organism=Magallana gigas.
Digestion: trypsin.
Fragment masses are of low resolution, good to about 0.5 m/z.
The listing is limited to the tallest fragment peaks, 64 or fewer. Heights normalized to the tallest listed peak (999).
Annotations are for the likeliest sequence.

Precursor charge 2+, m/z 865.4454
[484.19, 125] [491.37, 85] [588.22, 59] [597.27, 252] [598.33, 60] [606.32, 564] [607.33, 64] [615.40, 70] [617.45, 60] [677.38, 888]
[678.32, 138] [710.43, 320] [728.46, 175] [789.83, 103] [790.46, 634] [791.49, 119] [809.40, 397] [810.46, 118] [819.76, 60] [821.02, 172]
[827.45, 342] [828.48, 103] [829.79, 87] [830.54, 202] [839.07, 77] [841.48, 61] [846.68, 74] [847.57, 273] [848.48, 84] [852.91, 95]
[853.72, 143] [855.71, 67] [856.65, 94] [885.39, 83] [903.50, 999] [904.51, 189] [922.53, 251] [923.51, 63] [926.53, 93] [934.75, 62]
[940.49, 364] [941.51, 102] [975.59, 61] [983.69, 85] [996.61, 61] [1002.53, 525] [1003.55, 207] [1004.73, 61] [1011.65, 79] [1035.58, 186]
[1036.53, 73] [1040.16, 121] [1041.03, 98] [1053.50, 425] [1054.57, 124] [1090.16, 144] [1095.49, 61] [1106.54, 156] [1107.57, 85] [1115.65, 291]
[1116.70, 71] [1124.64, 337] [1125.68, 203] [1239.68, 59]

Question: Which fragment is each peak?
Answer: 903.50 [y8]; 677.38 [y6]; 790.46 [y7]; 606.32 [y5]; 1002.53 [y9]; 1053.50 [b9]; 809.40 [b7-18]; 940.49 [b8]; 827.45 [b7]; 1124.64 [b10]; 710.43 [b6-18]; 1115.65 [y10]; 597.27 [b5-18]; 922.53 [b8-18]; 1003.55 [y9 M+1]; 1125.68 [b10 M+1]; 904.51 [y8 M+1]; 1035.58 [b9-18]; 728.46 [b6]; 1106.54 [b10-18]; 678.32 [y6 M+1]; 484.19 [b4-18]; 1054.57 [b9 M+1]; 791.49 [y7 M+1]; 828.48 [b7 M+1]; 941.51 [b8 M+1]; 856.65 [precursor-18^2]; 491.37 [y4]; 1116.70 [y10 M+1]; 607.33 [y5 M+1]; 588.22 [y5-18]; 1239.68 [b11]

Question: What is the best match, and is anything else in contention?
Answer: EQEDLLVLLADQDTK
Match confidence: almost certain
Lower-ranked matches: n/a